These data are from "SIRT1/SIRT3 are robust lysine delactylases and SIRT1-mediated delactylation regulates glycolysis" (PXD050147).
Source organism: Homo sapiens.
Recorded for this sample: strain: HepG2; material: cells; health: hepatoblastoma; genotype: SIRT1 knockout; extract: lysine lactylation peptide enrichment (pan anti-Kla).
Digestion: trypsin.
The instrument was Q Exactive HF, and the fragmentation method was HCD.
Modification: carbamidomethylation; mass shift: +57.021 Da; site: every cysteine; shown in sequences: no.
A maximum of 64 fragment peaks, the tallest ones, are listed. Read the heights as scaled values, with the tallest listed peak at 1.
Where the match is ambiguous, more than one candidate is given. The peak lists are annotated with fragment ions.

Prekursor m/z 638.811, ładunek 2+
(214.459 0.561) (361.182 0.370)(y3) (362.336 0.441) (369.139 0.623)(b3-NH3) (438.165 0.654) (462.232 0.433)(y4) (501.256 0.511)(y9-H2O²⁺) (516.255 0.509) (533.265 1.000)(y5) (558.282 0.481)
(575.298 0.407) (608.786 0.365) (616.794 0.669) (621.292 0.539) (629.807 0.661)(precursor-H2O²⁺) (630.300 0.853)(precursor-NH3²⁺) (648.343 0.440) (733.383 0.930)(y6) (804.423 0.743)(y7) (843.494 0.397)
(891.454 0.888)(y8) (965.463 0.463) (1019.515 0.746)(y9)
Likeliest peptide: QEQSAK[+72.0211]ATADR, probability 90%
Modified residues: lactylation on K6 | Molecular formula: C50H85N17O22 | Intensity explained: 57% | Backbone bonds with an ion: 7 of 10 | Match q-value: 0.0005 | Organism: Homo sapiens | Stretches of unproven order: Q1-E2, A9-R11